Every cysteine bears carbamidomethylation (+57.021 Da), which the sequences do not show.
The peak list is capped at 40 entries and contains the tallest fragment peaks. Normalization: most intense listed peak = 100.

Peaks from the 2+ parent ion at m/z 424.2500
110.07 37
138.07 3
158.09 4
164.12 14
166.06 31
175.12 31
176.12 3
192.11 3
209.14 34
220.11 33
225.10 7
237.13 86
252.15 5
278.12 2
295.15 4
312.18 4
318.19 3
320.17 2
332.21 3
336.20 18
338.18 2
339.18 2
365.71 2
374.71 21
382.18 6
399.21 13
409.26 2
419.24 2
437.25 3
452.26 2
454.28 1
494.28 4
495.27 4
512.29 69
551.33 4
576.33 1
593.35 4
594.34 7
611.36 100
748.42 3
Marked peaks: immonium H 110.07 | y1-NH3 158.09 | y1 175.12 | y1 isotope 176.12 | a2 209.14 | SH internal 225.10 | b2 237.13 | y2-NH3 295.15 | y2 312.18 | b3-H2O 318.19 | LSH-H2O internal 320.17 | b3 336.20 | LSH internal 338.18 | y6-H2O(2+) 365.71 | y6(2+) 374.71 | y3-NH3 382.18 | y3 399.21 | HVLS internal 437.25 | y4-H2O 494.28 | y4-NH3 495.27 | y4 512.29 | y5-H2O 593.35 | y5-NH3 594.34 | y5 611.36 | y6 748.42
Sequences that fit:
#1 VHVLSHR	99%
Elemental formula: C37H62N14O9; Calculated mass: 846.4824 Da; Backbone bonds with an ion: 6 of 6; Protein: MTOR-associated protein MEAK7 (MEAK7, Q6P9B6); Residues: 138-144

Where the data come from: The sample analysed here came from Homo sapiens. Precursor fragmentation: HCD.